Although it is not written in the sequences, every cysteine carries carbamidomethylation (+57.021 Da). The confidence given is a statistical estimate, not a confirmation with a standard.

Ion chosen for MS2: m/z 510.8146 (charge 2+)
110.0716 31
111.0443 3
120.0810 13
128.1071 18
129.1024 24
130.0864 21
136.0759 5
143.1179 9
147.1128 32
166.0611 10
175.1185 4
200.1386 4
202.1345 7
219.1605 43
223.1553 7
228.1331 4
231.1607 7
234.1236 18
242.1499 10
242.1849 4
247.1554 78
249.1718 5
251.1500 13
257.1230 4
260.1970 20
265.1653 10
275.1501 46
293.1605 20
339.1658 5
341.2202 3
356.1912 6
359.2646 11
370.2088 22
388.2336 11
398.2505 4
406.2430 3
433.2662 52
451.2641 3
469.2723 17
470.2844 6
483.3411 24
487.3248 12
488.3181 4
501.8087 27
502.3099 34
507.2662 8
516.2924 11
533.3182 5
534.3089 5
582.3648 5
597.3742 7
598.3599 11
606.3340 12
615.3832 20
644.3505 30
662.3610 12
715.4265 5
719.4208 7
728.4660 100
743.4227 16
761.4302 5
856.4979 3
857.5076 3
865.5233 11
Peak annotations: 147.1128: y1 +K, 260.1970: y2 +L, 359.2646: y3 +V, 487.3248: y4 +Q, 615.3832: y5 +Q, 728.4660: y6 +L, 865.5233: y7 +H, 433.2662: y7 2+, 293.1605: b2 +[Acetyl]-LH, 406.2430: b3 +L, 534.3089: b4 +Q, 662.3610: b5 +Q, 761.4302: b6 +V, 129.1024: y1-H2O, 130.0864: y1-NH3, 242.1849: y2-H2O, 598.3599: y5-NH3, 275.1501: b2-H2O, 388.2336: b3-H2O, 516.2924: b4-H2O, 644.3505: b5-H2O, 743.4227: b6-H2O, 856.4979: b7-H2O, 128.1071: a1, 265.1653: a2, 501.8087: prec-H2O 2+, 200.1386: internal QV-CO, 223.1553: internal HL-CO, 228.1331: internal QV, 242.1499: internal LQ, 251.1500: internal HL, 257.1230: internal QQ, 341.2202: internal QVL, 356.1912: internal QQV, 370.2088: internal LQQ, 507.2662: internal HLQQ, 110.0716: imm(H), 857.5076: b7-H2O M+1
Likeliest peptide: [Acetyl]-LHLQQVLK 0.99
Modifications: acetylation on the N-terminus | Precursor mass error: +1.8 ppm | Protein match: Phosphoethanolamine/phosphocholine phosphatase (PHOSPHO1, Q8TCT1) | Position in protein: 258-265 | Neutral mass: 1019.615 Da | Order not fixed by the main ion series: none

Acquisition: The sample was sourced from Homo sapiens. Enzyme used for proteolysis: trypsin. How were the ions fragmented? By HCD.